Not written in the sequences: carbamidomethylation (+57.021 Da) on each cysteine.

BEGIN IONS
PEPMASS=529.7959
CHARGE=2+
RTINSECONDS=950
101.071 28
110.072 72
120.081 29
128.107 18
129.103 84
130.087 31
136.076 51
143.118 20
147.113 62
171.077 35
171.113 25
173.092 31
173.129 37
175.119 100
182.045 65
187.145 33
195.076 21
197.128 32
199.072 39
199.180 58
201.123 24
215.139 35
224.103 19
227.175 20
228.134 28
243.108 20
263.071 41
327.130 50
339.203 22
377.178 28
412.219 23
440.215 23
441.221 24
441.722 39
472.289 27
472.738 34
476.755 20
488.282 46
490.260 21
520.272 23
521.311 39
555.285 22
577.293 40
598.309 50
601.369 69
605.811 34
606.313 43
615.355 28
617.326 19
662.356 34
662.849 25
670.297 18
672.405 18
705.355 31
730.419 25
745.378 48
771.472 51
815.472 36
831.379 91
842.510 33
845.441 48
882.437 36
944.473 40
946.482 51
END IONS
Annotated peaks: y1 +K at 147.113, y4 +NQV at 488.282, y5 +I at 601.369, y7 +GL at 771.472, y8 +A at 842.510, y1-H2O at 129.103, y1-NH3 at 130.087, b2-H2O at 199.072, b4-H2O at 327.130, b5-H2O at 440.215, imm. Q at 101.071
Leading candidate: ESAGLINQVK - secure, 99%
Molecular formula: C45H79N13O16
Theoretical neutral mass: 1057.5768 Da
Precursor mass error: +0.4 ppm
Intensity explained: 22%
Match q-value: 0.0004
From protein: Alanine--tRNA ligase (alaS, Q56648)
Residues: 742-751
Stretches of unproven order: E1-S2, G4-L5, N7-V9

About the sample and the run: Sample source (organism): Vibrio cholerae O1 biovar El Tor str. N16961. The digesting enzyme was trypsin. Acquisition was done on Orbitrap Fusion Lumos.